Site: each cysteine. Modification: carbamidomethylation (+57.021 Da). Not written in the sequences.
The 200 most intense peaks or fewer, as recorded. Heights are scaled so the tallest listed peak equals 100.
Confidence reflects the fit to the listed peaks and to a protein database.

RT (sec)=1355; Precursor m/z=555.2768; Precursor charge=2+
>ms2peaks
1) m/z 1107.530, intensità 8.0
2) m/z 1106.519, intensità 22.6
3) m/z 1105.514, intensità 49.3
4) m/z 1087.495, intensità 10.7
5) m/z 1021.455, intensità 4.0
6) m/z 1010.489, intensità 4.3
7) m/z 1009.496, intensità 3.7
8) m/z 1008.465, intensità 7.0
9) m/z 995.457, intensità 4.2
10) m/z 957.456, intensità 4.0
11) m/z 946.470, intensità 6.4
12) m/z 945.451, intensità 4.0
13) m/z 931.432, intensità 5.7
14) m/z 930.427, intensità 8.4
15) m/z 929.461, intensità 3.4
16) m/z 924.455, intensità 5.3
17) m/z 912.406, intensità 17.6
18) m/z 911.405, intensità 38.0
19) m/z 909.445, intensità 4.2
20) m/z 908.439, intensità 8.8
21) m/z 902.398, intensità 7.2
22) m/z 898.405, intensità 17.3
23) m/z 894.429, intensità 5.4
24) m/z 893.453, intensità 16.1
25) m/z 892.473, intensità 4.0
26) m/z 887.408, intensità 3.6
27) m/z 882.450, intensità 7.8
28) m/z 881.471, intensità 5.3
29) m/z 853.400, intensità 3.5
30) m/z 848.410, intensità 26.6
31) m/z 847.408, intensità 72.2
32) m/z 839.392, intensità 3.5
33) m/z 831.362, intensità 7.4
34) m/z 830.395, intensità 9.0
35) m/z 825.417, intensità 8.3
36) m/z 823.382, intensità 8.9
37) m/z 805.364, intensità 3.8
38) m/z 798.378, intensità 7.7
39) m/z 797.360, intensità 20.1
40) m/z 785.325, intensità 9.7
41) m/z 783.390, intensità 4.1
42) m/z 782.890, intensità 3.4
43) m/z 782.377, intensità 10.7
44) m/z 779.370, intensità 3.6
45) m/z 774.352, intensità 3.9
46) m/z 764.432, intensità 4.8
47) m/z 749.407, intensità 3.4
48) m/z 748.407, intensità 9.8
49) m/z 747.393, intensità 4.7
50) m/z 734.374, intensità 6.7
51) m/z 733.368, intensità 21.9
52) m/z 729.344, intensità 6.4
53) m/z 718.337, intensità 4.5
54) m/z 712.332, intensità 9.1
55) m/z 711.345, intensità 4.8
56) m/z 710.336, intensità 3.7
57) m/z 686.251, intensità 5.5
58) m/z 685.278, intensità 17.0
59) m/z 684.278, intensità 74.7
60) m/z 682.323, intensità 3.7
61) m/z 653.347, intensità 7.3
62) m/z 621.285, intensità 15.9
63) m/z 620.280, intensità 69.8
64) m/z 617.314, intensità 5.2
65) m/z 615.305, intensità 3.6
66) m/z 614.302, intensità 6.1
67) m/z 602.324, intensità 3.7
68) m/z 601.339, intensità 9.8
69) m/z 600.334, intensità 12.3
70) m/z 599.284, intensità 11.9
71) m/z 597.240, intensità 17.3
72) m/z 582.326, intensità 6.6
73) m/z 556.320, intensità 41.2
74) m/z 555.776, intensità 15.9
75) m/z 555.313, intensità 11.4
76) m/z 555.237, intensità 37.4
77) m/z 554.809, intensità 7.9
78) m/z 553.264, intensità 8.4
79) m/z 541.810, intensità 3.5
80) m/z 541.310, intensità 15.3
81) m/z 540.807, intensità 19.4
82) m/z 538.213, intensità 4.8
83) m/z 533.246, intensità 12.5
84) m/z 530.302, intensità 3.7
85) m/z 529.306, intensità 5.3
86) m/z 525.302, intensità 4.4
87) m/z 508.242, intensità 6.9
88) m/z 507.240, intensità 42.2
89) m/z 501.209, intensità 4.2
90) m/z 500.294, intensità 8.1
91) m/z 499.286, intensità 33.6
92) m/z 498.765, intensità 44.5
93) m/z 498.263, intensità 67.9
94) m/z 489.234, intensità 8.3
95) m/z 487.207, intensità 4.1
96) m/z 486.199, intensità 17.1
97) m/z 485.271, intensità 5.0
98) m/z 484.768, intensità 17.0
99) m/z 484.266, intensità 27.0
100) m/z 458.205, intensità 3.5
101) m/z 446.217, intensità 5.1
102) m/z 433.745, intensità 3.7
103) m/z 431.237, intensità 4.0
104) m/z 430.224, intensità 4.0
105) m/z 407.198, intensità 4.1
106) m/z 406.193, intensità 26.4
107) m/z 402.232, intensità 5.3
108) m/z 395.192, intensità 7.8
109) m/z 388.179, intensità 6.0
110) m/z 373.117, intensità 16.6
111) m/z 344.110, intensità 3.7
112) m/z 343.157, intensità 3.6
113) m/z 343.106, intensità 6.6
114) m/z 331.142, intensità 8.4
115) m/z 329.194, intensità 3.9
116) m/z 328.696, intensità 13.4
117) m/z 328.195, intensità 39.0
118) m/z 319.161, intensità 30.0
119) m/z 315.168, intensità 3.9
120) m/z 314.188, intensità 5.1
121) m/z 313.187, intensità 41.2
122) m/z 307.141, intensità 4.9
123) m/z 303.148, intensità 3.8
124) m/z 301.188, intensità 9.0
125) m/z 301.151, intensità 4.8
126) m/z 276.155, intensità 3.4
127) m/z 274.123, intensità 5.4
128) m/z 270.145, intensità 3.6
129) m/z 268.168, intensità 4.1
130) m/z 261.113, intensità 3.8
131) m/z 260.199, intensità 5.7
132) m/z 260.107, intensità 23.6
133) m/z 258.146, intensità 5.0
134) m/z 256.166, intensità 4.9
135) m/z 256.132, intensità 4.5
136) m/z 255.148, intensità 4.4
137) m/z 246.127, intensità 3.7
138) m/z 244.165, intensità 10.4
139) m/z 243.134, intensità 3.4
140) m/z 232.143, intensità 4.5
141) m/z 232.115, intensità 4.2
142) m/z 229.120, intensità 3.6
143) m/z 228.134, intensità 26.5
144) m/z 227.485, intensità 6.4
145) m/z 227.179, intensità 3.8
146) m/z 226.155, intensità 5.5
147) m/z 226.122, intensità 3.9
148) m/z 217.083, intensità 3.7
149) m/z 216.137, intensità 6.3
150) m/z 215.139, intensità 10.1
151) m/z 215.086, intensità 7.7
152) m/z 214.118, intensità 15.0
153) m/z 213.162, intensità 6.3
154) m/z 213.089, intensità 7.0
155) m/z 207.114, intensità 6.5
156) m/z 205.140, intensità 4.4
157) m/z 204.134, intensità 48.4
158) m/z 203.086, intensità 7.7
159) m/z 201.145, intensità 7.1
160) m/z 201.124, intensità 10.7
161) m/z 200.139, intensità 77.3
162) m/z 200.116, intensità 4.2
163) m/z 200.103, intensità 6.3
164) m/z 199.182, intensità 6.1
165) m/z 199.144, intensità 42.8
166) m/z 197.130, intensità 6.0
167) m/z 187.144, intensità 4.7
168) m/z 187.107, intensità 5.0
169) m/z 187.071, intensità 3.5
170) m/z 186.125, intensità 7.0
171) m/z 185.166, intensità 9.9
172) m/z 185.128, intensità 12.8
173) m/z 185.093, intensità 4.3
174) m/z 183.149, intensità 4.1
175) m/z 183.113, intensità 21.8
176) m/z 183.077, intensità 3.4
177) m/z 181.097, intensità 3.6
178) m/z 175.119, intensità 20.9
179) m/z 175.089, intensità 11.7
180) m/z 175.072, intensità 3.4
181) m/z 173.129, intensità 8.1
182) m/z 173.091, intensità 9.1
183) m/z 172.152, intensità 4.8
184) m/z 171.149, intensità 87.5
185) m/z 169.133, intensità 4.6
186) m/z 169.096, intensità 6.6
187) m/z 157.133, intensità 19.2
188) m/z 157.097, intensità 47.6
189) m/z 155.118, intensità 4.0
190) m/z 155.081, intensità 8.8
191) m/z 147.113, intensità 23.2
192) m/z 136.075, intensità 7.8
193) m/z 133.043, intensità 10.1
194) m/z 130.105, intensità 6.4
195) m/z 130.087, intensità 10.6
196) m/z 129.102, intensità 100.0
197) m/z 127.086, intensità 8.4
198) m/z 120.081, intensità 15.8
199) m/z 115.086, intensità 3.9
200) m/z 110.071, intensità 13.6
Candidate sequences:
1. VVNISSMM[Oxidation]GR	uncertain, 60%
2. VVNISSM[Oxidation]MGR	uncertain, 40%
Positional isomers that this scan does not fully resolve.
Species: Bos taurus
Matched peaks under the best match: a(2) = 171.15 | y(6) = 684.28 | y(8)-CH4SO = 847.41 | y(6)-CH4SO = 620.28 | b(2) = 199.14 | b(3) = 313.19 | y(8) = 911.41 | y(8)-CH4SO+i = 848.41 | y(7)-CH4SO = 733.37 | y(1) = 175.12 | y(7) = 797.36 | y(8)+i = 912.41 | y(6)+i = 685.28 | y(6)-CH4SO+i = 621.29 | y(5)-CH4SO = 533.25 | b(6) = 600.33 | b(6)+i = 601.34 | y(7)-CH4SO+i = 734.37 | b(6)-H2O = 582.33 | y(9)-CH4SO = 946.47 | y(4)-CH4SO = 446.22 | b(3)+i = 314.19 | a(2)+i = 172.15 | y(2) = 232.14

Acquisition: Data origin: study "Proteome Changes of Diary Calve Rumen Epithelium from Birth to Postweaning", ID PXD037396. Organism of origin: Bos taurus. Sample conditions: strain: Holstein; material: rumen epithelium. Digest: trypsin. For these measurements the instrument was Q Exactive HF and fragmentation was done by HCD.